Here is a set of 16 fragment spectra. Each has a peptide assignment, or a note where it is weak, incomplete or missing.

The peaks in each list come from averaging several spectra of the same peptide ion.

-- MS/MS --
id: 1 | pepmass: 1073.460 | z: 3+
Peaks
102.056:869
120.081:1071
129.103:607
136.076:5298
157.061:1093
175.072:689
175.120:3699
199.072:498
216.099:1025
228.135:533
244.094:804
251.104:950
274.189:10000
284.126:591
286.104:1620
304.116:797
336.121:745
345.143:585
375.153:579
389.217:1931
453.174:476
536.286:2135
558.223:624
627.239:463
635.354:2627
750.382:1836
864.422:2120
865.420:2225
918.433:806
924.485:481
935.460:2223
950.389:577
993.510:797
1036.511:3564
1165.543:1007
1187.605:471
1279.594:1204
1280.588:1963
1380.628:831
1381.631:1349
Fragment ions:
* 175.120 = y1 +R
* 274.189 = y2 +V
* 389.217 = y3 +D
* 536.286 = y4 +F
* 635.354 = y5 +V
* 750.382 = y6 +D
* 864.422 = y7 +N
* 935.460 = y8 +A
* 1036.511 = y9 +T
* 1280.588 = y11 +N[Deamidated]E
* 1381.631 = y12 +T
* 175.072 = b2 +SS
* 304.116 = b3 +E
* 375.153 = b4 +A
* 918.433 = y8-NH3
* 157.061 = b2-H2O
* 286.104 = b3-H2O
* 558.223 = b7-H2O
* 950.389 = b11-H2O
* 228.135 = NI internal
* 345.143 = SEAG internal
* 102.056 = Imm-E
* 120.081 = Imm-F
* 136.076 = Imm-Y
* 865.420 = y7 M+1
Proposed sequence: SSEAGGSSSFASNNIYDYTN[Deamidated]ETANDVFDVR (confidence 0.60); alternatively SSEAGGSSSFASNN[Deamidated]IYDYTNETANDVFDVR (confidence 0.20); alternatively SSEAGGSSSFASN[Deamidated]NIYDYTNETANDVFDVR (confidence 0.20)
These differ only in where the modification sits.

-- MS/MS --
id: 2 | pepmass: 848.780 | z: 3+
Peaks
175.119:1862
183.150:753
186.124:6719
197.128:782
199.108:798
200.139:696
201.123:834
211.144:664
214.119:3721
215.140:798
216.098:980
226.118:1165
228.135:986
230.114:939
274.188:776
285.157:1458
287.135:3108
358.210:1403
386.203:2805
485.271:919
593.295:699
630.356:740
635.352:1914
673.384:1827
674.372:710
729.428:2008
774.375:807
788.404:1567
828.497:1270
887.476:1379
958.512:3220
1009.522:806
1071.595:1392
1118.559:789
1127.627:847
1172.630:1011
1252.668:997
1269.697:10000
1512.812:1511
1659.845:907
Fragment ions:
* 175.119 = y1 +R
* 673.384 = y5
* 788.404 = y6 +D
* 887.476 = y7 +V
* 958.512 = y8 +A
* 1071.595 = y9 +I
* 1172.630 = y10 +T
* 1269.697 = y11 +P
* 635.352 = y11²⁺
* 1512.812 = y13 +GW
* 287.135 = b3 +TAN
* 386.203 = b4 +V
* 485.271 = b5 +V
* 1252.668 = y11-NH3
* 358.210 = a4
* 186.124 = NV-CO internal
* 197.128 = TI-H2O internal
* 199.108 = PT internal
* 214.119 = NV internal
* 215.140 = TI internal
* 285.157 = ANV internal
Proposed sequence: TANVVLN[Deamidated]TAFGWPTIAVDTHIFR (confidence 0.99)
Theoretical neutral mass: 2543.3173 Da

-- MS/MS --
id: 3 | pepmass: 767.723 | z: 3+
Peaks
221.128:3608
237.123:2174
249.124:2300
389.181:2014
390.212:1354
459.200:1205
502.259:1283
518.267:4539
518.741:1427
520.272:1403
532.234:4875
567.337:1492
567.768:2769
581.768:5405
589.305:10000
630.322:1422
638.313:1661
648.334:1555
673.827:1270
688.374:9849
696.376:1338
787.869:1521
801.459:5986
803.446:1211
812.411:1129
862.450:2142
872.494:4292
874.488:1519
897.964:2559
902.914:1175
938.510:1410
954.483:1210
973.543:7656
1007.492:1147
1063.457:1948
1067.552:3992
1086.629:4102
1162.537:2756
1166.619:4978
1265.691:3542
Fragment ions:
* 249.124 = b2 +TF
* 520.272 = b5 +SAL
* 648.334 = b7 +GA
* 389.181 = b4-H2O
* 502.259 = b5-H2O
* 630.322 = b7-H2O
* 221.128 = a2
Proposed sequence: TFSALGAYGC[Carbamidomethyl]SVITALVAQN[Deamidated]TR (confidence 0.55)

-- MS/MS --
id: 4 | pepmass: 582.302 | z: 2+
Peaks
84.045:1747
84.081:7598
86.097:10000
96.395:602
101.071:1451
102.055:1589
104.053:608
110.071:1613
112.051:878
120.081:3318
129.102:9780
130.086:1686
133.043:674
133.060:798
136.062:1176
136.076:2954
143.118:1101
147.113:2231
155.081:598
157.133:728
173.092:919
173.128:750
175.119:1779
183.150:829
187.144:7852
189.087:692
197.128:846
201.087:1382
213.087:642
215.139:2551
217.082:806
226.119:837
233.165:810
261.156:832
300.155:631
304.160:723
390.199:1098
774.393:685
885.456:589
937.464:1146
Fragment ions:
* 147.113 = y1 +K
* 261.156 = y2 +N
* 390.199 = y3 +E
* 215.139 = b2 +TL
* 129.102 = y1-H2O
* 130.086 = y1-NH3
* 885.456 = y8-CH4SO
* 197.128 = b2-H2O
* 187.144 = a2
* 300.155 = AEV internal
* 84.045 = Imm-E-H2O
* 84.081 = Imm-K-NH3
* 86.097 = Imm-L/I
* 102.055 = Imm-E
* 104.053 = Imm-M
Proposed sequence: TLAEVIM[Oxidation]ENK (confidence 0.90)
Theoretical neutral mass: 1162.5904 Da

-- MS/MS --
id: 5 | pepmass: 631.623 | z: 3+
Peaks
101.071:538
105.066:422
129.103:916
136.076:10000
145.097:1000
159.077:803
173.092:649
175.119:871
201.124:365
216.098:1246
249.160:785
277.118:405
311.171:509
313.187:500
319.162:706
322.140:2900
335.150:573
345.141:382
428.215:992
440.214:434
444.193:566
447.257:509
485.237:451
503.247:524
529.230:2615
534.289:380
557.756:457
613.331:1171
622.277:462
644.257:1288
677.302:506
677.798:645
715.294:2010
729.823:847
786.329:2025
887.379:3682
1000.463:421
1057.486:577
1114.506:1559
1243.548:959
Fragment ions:
* 175.119 = y1 +R
* 335.150 = y2 +C[Carbamidomethyl]
* 529.230 = y4 +GH
* 644.257 = y5 +D
* 715.294 = y6 +A
* 786.329 = y7 +A
* 887.379 = y8 +T
* 444.193 = y8²⁺
* 1000.463 = y9 +I
* 1057.486 = y10 +G
* 1114.506 = y11 +G
* 557.756 = y11²⁺
* 1243.548 = y12 +E
* 622.277 = y12²⁺
* 729.823 = y14²⁺ +SQ
* 159.077 = b2 +TG
* 322.140 = b3 +Y
* 677.302 = y13-H2O²⁺
* 677.798 = y13-NH3²⁺
* 145.097 = TA-CO internal
* 173.092 = TA internal
* 201.124 = LS internal
* 216.098 = SQ internal
* 345.141 = SQE internal
* 101.071 = Imm-Q
* 136.076 = Imm-Y
Proposed sequence: TGYLSQEGGITAADGHC[Carbamidomethyl]R (confidence 0.99)
Theoretical neutral mass: 1891.8483 Da

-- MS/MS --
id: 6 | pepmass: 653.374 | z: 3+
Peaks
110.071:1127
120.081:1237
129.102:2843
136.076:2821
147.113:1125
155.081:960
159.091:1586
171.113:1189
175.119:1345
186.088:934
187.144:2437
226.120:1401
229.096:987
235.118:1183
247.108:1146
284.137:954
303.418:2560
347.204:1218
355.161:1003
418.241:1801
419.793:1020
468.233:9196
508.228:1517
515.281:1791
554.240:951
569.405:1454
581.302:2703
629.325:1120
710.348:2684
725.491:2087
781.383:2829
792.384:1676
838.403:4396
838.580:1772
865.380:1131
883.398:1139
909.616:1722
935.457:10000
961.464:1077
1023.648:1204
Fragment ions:
* 175.119 = y1 +R
* 347.204 = y3 +AT
* 418.241 = y4 +A
* 581.302 = y5 +Y
* 710.348 = y6 +E
* 781.383 = y7 +A
* 838.403 = y8 +G
* 935.457 = y9 +P
* 468.233 = y9²⁺
* 569.405 = b5
* 725.491 = b7 +VG
* 838.580 = b8 +L
* 419.793 = b8²⁺
* 909.616 = b9 +A
* 1023.648 = b10 +N
* 187.144 = a2
* 155.081 = PG internal
* 171.113 = GL internal
* 186.088 = AN internal
* 226.120 = PGA internal
* 355.161 = PGAE internal
* 136.076 = Imm-Y
Proposed sequence: TIKLIVGLANPGAEYAATR (confidence 0.99)
Theoretical neutral mass: 1957.0997 Da

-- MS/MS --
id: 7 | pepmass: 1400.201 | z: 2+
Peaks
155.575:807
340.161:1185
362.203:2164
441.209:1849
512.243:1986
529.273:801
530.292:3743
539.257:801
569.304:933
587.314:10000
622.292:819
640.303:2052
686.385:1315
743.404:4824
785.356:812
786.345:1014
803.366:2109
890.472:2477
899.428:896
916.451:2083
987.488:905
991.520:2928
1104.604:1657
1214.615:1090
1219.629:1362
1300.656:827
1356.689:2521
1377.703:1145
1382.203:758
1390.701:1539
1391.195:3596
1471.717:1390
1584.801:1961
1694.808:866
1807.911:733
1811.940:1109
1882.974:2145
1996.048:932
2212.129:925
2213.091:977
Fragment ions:
* 362.203 = y4
* 530.292 = y6 +PA
* 587.314 = y7 +G
* 686.385 = y8 +V
* 743.404 = y9 +G
* 890.472 = y10 +F
* 991.520 = y11 +T
* 1104.604 = y12 +I
* 1219.629 = y13 +D
* 1356.689 = y14 +H
* 1471.717 = y15 +D
* 1584.801 = y16 +L
* 441.209 = b4
* 512.243 = b5 +A
* 640.303 = b6 +Q
* 803.366 = b7 +Y
* 916.451 = b8 +I
* 987.488 = b9 +A
* 2213.091 = b20
* 569.304 = y7-H2O
* 622.292 = b6-H2O
* 785.356 = b7-H2O
* 786.345 = b7-NH3
* 899.428 = b8-NH3
* 1391.195 = precursor-H2O²⁺
* 340.161 = PNQ internal
* 539.257 = PNQAQ internal
Proposed sequence: TPNQAQYIAN[Deamidated]ILDHDITFGVGPAGTGK (confidence 0.99)
Theoretical neutral mass: 2798.3875 Da

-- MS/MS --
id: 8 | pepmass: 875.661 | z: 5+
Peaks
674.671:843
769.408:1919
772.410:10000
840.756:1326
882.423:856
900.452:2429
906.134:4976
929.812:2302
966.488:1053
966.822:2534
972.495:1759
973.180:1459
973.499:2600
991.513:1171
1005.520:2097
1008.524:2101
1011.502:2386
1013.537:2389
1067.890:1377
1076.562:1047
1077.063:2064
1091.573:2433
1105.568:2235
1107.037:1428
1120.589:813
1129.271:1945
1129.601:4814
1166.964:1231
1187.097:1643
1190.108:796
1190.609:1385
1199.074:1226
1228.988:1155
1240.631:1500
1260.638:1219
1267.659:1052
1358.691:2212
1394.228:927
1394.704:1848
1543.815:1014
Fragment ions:
* 991.513 = y9
* 1543.815 = y13
* 772.410 = y13²⁺
* 1011.502 = y17²⁺
* 674.671 = y17³⁺
* 1190.108 = y20²⁺ +PFI
* 1067.890 = y28³⁺
* 1091.573 = y29³⁺ +A
* 1129.271 = y30³⁺ +I
* 1228.988 = y33³⁺ +N[Deamidated]AI
* 1166.964 = b31³⁺
* 973.499 = y9-H2O
* 1129.601 = y30³⁺ M+1
* 1190.609 = y20²⁺ M+1
Proposed sequence: TVINFDN[Deamidated]AIIAAGSRPIQLPFIPHEDPRIWDSTDALELK (confidence 0.45); alternatively TVIN[Deamidated]FDNAIIAAGSRPIQLPFIPHEDPRIWDSTDALELK (confidence 0.45)
These differ only in where the modification sits.

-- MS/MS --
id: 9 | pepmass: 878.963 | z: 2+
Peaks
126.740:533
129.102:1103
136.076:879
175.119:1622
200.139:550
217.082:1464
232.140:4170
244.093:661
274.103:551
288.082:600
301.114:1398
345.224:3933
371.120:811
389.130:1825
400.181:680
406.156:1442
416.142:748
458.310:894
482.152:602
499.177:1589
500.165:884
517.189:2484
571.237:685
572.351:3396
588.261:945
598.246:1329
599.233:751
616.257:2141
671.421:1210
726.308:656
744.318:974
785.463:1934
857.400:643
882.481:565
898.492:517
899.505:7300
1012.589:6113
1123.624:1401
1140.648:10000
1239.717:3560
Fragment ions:
* 175.119 = y1 +R
* 232.140 = y2 +G
* 345.224 = y3 +L
* 458.310 = y4 +I
* 572.351 = y5 +N
* 671.421 = y6 +V
* 785.463 = y7 +N
* 899.505 = y8 +N
* 1012.589 = y9 +I
* 217.082 = b2 +TD
* 274.103 = b3 +G
* 389.130 = b4 +D
* 882.481 = y8-NH3
* 371.120 = b4-H2O
* 288.082 = DGD internal
Proposed sequence: TDGDKVQ[Deamidated]INNVNILGR (confidence 0.90); alternatively TDGDKVQIN[Deamidated]NVNILGR (confidence 0.10)
These differ only in where the modification sits.
Theoretical neutral mass: 1755.9115 Da

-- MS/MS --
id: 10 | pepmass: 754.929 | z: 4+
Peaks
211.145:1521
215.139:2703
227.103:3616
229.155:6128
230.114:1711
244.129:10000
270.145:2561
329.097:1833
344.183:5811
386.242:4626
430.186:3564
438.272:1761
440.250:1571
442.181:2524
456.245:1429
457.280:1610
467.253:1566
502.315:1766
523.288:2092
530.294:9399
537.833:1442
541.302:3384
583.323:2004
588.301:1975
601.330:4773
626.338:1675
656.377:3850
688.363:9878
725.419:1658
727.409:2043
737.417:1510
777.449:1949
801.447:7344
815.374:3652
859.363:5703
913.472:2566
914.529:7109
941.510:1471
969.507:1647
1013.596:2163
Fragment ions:
* 530.294 = y6
* 601.330 = y7 +A
* 688.363 = y8 +S
* 801.447 = y9 +L
* 914.529 = y10 +L
* 1013.596 = y11 +V
* 725.419 = b8
* 583.323 = y7-H2O
* 270.145 = b3-H2O
* 230.114 = TGA internal
* 438.272 = PVAAV internal
Proposed sequence: SSLPVAAVLPELLAALDGASQVLLSAPTGAGK (confidence 0.90)
Theoretical neutral mass: 3015.6856 Da

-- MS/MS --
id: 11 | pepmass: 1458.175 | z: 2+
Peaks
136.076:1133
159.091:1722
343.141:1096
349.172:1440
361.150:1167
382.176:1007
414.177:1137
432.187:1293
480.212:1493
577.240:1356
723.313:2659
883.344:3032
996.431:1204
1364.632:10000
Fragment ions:
* 349.172 = y3 +SDK
* 480.212 = y4 +M
* 723.313 = y6 +GW
* 883.344 = y7 +C[Carbamidomethyl]
* 996.431 = y8 +L
* 1364.632 = y12
* 361.150 = b3 +SSW
* 432.187 = b4 +A
* 343.141 = b3-H2O
* 414.177 = b4-H2O
* 577.240 = b5-H2O
* 382.176 = AYF internal
* 136.076 = Imm-Y
* 159.091 = Imm-W
Proposed sequence: SSWAYFLYEYAGIPGTLLC[Carbamidomethyl]GWMSDK (confidence 0.90)
Theoretical neutral mass: 2914.3346 Da

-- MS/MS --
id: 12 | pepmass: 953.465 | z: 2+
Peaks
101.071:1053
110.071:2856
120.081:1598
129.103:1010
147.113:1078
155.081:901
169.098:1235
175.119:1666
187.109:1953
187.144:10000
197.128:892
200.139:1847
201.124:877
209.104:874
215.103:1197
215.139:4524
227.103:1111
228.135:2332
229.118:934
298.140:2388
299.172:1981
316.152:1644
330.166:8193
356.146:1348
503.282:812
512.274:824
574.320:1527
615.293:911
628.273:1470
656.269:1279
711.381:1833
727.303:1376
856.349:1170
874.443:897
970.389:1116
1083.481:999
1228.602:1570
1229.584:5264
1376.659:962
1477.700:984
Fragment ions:
* 147.113 = y1 +K
* 503.282 = y4 +ENL
* 574.320 = y5 +A
* 711.381 = y6 +H
* 874.443 = y7 +Y
* 1229.584 = y10 +PEE
* 615.293 = y10²⁺
* 1376.659 = y11 +F
* 1477.700 = y12 +T
* 215.139 = b2 +TI
* 330.166 = b3 +D
* 129.103 = y1-H2O
* 197.128 = b2-H2O
* 512.274 = b5-H2O
* 187.144 = a2
* 187.109 = DV-CO internal
* 200.139 = NL-CO internal
* 201.124 = VT internal
* 209.104 = HA internal
* 215.103 = DV internal
* 227.103 = PE internal
* 228.135 = NL internal
* 229.118 = ID internal
* 298.140 = DVT-H2O internal
* 316.152 = DVT internal
* 356.146 = PEE internal
* 656.269 = PEEYH internal
* 727.303 = PEEYHA internal
* 110.071 = Imm-H
* 120.081 = Imm-F
Proposed sequence: TIDVTFPEEYHAENLK (confidence 0.99)
Theoretical neutral mass: 1904.9156 Da

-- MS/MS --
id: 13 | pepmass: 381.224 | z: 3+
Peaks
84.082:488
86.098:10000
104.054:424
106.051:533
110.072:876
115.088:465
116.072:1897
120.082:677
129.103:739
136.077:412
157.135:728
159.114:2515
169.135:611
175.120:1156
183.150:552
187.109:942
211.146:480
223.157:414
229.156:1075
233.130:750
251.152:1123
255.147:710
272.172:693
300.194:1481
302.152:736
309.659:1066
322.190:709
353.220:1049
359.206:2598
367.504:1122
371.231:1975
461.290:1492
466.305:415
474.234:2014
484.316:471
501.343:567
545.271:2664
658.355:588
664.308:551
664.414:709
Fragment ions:
* 175.120 = y1 +R
* 272.172 = y2 +P
* 359.206 = y3 +S
* 474.234 = y4 +D
* 545.271 = y5 +A
* 658.355 = y6 +L
* 187.109 = b2 +SV
* 300.194 = b3 +I
* 371.231 = b4 +A
* 484.316 = b5 +L
* 255.147 = y2-NH3
* 353.220 = b4-H2O
* 466.305 = b5-H2O
* 159.114 = a2
* 86.098 = Imm-L/I
Proposed sequence: SVIALLADSPR (confidence 0.99)
Theoretical neutral mass: 1140.6503 Da

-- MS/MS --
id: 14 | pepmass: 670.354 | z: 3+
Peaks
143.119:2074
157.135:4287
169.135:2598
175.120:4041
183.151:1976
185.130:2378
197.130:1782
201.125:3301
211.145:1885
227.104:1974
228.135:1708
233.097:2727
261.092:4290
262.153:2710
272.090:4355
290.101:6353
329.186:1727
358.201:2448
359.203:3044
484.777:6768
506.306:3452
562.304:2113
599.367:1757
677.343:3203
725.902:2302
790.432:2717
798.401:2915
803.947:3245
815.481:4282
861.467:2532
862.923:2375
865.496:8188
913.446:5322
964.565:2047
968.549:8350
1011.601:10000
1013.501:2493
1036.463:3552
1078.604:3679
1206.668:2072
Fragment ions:
* 175.120 = y1 +R
* 865.496 = y8
* 964.565 = y9 +V
* 1078.604 = y10 +N
* 1206.668 = y11 +Q
* 725.902 = y13²⁺ +LM
* 803.947 = y15²⁺ +GV
* 290.101 = b3 +SSD
* 272.090 = b3-H2O
* 913.446 = b9-H2O
* 329.186 = VGTA internal
Proposed sequence: SSDIGVLMQNVGTAYAVKR (confidence 0.90)
Theoretical neutral mass: 2008.0412 Da

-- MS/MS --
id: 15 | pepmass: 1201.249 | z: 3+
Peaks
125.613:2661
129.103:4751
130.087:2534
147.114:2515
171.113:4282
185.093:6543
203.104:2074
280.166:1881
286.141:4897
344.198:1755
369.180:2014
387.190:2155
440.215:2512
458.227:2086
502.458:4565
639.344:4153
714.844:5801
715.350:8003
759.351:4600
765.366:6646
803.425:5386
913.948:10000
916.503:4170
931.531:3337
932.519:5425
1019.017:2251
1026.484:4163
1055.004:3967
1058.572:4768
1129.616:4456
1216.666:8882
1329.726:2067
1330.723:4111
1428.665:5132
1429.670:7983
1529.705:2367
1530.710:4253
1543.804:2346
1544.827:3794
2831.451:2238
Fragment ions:
* 147.114 = y1 +K
* 639.344 = y5
* 1026.484 = y9
* 1428.665 = y13
* 714.844 = y13²⁺
* 1529.705 = y14 +T
* 765.366 = y14²⁺
* 913.948 = y17²⁺ +PTV
* 1019.017 = y19²⁺ +PL
* 203.104 = b2 +TT
* 129.103 = y1-H2O
* 130.087 = y1-NH3
* 369.180 = y6-NH3²⁺
* 185.093 = b2-H2O
* 286.141 = b3-H2O
* 387.190 = b4-H2O
* 458.227 = b5-H2O
* 715.350 = y13²⁺ M+1
* 1429.670 = y13 M+1
* 1530.710 = y14 M+1
Proposed sequence: TTTTASMQINLNSSDPLPTVTPFSASNADSYNKK (confidence 0.60)

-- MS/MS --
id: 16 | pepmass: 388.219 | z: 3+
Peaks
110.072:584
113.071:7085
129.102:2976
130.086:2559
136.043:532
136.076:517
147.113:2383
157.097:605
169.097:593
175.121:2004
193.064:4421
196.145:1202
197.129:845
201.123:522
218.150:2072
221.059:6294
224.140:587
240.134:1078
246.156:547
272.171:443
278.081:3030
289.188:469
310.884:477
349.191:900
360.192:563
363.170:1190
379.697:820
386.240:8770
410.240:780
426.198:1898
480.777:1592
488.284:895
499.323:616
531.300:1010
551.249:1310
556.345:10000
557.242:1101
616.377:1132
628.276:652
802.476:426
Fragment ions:
* 175.121 = y1 +R
* 246.156 = y2 +A
* 488.284 = y4 +EL
* 616.377 = y5 +K
* 802.476 = y7 +SV
* 480.777 = y9²⁺ +GT
* 531.300 = y10²⁺ +T
Proposed sequence: TTGTSVKELAR (confidence 0.90)
Theoretical neutral mass: 1161.6354 Da

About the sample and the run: Source organism: Escherichia coli. Fragmentation used: HCD.